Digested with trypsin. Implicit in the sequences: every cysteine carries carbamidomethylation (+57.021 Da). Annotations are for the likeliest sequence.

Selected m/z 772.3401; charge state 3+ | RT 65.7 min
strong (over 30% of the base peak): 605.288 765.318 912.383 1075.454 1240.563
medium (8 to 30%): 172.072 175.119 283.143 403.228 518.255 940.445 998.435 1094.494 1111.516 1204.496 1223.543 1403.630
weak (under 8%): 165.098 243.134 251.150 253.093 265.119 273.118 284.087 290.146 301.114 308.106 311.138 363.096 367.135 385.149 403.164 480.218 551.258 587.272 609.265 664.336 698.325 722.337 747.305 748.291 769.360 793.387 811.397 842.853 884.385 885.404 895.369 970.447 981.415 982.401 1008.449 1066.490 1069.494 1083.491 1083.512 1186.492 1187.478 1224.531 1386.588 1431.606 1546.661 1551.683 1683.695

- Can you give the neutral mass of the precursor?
  The m/z less the proton mass (1.00728), all multiplied by 3, is 2313.998 Da.

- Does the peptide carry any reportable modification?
  No modification to report.

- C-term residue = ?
  That is arginine (R).

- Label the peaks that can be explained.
  y(1) +R 175.12, y(2) +D 290.15, y(3) +L 403.23, y(4) +D 518.26, y(5) +S 605.29, y(6) +C 765.32, y(7) +F 912.38, y(8) +Y 1075.45, y(9) +E 1204.50, y(11) +NL 1431.61, y(12) +D 1546.66, y(13) +H 1683.70, b(2) +GN 172.07, b(3) +E 301.11, b(7) 769.36, b(8) +D 884.39, b(9) +N 998.44, b(10) +L 1111.52, b(11) +E 1240.56, b(12) +Y 1403.63, y(5)-H2O 587.27, y(6)-H2O 747.31, y(6)-NH3 748.29, y(7)-NH3 895.37, y(9)-H2O 1186.49, y(9)-NH3 1187.48, b(3)-NH3 284.09, b(9)-NH3 981.42, b(10)-NH3 1094.49, b(11)-NH3 1223.54, b(12)-NH3 1386.59, a(3) 273.12, int(LE) 243.13, int(LH) 251.15, int(HD) 253.09, int(YF-CO) 283.14, int(FC) 308.11, int(YF) 311.14, int(CSD) 363.10, int(HDN) 367.14, int(LHDN) 480.22

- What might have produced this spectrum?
  GNEFALHDNLEYFCSDLDR
Certainty: very high

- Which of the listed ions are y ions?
  y1, y2, y3, y4, y5, y6, y7, y8, y9, y11, y12 and y13.

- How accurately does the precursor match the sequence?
  The calculated m/z comes out at 772.3393, for an error of +1.0 ppm.